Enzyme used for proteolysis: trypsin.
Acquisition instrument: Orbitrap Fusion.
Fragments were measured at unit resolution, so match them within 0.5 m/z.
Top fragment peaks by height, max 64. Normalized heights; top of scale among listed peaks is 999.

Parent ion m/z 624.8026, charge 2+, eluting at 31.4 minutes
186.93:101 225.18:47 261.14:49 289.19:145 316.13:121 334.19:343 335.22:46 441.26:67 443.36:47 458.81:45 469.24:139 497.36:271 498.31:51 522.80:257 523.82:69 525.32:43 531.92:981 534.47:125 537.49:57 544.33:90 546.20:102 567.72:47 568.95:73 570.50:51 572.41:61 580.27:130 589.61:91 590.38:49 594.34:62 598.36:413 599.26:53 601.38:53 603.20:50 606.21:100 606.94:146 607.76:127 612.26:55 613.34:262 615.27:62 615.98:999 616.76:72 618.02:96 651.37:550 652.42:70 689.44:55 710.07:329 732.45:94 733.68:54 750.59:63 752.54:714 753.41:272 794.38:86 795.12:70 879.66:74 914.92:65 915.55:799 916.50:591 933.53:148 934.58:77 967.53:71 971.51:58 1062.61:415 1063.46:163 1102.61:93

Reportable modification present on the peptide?
No.

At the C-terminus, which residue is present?
K, lysine.

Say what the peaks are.
261.14 -> y2-NH3; 316.13 -> b3-H2O; 334.19 -> b3; 441.26 -> y3; 469.24 -> a4; 497.36 -> b4; 498.31 -> b4+i; 522.80 -> y8-H2O²⁺; 531.92 -> y8²⁺; 580.27 -> b5-H2O; 598.36 -> b5; 599.26 -> b5+i; 615.98 -> prec-H2O²⁺; 651.37 -> y5; 652.42 -> y5+i; 752.54 -> y6; 753.41 -> y6+i; 915.55 -> y7; 916.50 -> y7+i; 971.51 -> b8; 1062.61 -> y8; 1063.46 -> y8+i; 1102.61 -> b9

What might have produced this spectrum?
1) DAFYTPIYMK [confident, 99%]